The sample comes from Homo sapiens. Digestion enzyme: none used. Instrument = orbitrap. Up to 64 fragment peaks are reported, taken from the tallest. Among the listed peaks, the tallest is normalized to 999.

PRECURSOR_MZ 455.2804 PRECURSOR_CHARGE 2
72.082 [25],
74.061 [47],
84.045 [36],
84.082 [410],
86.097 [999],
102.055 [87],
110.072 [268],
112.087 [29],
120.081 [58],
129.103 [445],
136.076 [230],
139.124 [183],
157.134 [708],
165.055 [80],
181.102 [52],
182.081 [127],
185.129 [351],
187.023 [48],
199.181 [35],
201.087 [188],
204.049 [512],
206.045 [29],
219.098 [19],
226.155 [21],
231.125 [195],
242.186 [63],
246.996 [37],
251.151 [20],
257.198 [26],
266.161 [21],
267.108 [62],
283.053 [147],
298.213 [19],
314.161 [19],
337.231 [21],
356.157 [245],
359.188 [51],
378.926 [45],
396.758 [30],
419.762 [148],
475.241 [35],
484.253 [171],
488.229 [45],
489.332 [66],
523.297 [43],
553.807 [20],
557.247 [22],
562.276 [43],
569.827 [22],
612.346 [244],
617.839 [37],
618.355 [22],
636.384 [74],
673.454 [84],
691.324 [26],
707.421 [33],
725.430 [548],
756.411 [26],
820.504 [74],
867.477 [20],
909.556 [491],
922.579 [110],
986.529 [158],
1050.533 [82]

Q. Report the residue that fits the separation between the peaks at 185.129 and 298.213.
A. The residue mass of leucine or isoleucine (L/I) is 113.084, which matches the gap of 113.084.

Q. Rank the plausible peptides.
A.
  ALLKKHEA [secure]

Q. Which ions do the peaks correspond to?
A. 84.05 immonium E-18 | 84.08 immonium K-17 | 86.10 immonium L/I | 102.06 immonium E | 110.07 immonium H | 157.13 a2 | 185.13 b2 | 201.09 y2-18 | 219.10 y2 | 242.19 internal-LK | 257.20 internal-KK | 266.16 internal-KH | 267.11 internal-HE | 298.21 b3 | 337.23 b6-18^2+ | 356.16 y3 | 419.76 y7^2+ | 484.25 y4 | 523.30 internal-KKHE | 612.35 y5 | 673.45 b6-18 | 707.42 y6-18 | 725.43 y6 | 820.50 b7 | 909.56 prec
Another precursor seems to contribute: RAMESTESRHY [z=3] - 182.08 y1 | 359.19 b3 | 475.24 y3 | 488.23 b4 | 562.28 y4